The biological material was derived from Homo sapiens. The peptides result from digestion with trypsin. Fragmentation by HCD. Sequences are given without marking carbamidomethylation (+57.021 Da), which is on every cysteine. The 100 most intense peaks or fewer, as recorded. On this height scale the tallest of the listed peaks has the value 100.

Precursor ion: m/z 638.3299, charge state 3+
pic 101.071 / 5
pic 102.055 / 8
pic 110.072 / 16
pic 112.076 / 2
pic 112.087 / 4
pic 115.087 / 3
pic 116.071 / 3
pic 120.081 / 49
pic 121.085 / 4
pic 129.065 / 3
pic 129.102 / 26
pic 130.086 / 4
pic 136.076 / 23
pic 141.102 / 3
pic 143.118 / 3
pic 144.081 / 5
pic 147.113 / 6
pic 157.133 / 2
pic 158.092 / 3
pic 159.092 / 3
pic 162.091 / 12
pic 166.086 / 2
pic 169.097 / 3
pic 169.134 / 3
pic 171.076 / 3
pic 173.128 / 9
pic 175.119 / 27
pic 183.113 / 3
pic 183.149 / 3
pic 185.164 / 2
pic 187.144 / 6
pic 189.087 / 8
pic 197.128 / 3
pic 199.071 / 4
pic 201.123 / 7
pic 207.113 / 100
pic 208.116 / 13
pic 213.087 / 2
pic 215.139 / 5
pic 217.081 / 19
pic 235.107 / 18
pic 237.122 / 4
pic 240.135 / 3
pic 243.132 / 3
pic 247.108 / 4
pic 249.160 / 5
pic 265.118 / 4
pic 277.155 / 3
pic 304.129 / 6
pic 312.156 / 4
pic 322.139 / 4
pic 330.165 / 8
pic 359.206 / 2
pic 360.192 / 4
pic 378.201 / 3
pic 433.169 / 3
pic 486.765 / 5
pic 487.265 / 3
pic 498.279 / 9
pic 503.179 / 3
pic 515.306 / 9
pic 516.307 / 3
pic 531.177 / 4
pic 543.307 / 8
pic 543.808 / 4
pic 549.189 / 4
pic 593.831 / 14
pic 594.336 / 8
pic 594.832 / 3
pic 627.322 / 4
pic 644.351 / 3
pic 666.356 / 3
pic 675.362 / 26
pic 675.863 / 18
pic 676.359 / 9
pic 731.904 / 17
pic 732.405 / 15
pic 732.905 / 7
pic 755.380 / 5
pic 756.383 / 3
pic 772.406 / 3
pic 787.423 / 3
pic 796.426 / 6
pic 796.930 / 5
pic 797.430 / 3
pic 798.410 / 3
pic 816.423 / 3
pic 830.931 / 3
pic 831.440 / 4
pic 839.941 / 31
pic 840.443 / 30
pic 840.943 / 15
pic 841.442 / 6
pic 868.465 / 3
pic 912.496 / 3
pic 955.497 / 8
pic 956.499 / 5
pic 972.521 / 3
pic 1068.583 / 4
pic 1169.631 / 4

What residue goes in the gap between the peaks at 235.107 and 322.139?
The separation is 87.032, consistent with serine (S) at residue mass 87.032.

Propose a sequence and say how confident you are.
SFSELYTLSLQEPSRR, 99%

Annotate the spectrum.
- y1+, 175.119
- y4+, 515.306
- y5+, 644.351
- y6+, 772.406
- y8+, 972.521
- y8++, 486.765
- y9++, 543.307
- y10++, 593.831
- y11++, 675.362
- y12++, 731.904
- y13++, 796.426
- y14++, 839.941
- b2+, 235.107
- b3+, 322.139
- y1-NH3+, 158.092
- y4-NH3+, 498.279
- y5-NH3+, 627.322
- y6-NH3+, 755.380
- y7-NH3+, 868.465
- y8-NH3+, 955.497
- y9-NH3+, 1068.583
- y10-NH3+, 1169.631
- y11-H2O++, 666.356
- y13-H2O++, 787.423
- y14-H2O++, 830.931
- b3-H2O+, 304.129
- b4-H2O+, 433.169
- a2+, 207.113
- internal-LS-CO, 173.128
- internal-LS-H2O, 183.113
- internal-TL-CO, 187.144
- internal-SE-CO, 189.087
- internal-TL-H2O, 197.128
- internal-SE-H2O, 199.071
- internal-LS, 201.123
- internal-TL, 215.139
- internal-SE, 217.081
- internal-YT-CO, 237.122
- internal-EL, 243.132
- internal-YT-H2O, 247.108
- internal-LY-CO, 249.160
- internal-YT, 265.118
- internal-LY, 277.155
- internal-SEL-H2O, 312.156
- internal-SEL, 330.165
- internal-LYT-H2O, 360.192
- internal-LYT, 378.201
- immonium Q, 101.071
- immonium E, 102.055
- immonium R-NH3, 112.087
- immonium F, 120.081
- immonium Y, 136.076
- immonium F isotope, 121.085
- a2+ isotope, 208.116
- y8++ isotope, 487.265
- y4+ isotope, 516.307
- y9++ isotope, 543.808
- y10++ isotope, 594.336
- y10++ 2nd isotope, 594.832
- y11++ isotope, 675.863
- y11++ 2nd isotope, 676.359
- y12++ isotope, 732.405
- y12++ 2nd isotope, 732.905
- y6-NH3+ isotope, 756.383
- y13++ isotope, 796.930
- y13++ 2nd isotope, 797.430
- y14++ isotope, 840.443
- y14++ 2nd isotope, 840.943
- y14++ 3rd isotope, 841.442
- y8-NH3+ isotope, 956.499

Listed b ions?
b2 and b3.

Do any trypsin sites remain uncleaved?
Total missed: 1 (after R15).

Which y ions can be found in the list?
y1, y4, y5, y6, y8, y9, y10, y11, y12, y13 and y14.

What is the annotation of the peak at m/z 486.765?
What appears at m/z 486.765 is y8++, namely the last 8 residues (SLQEPSRR), charge 2+.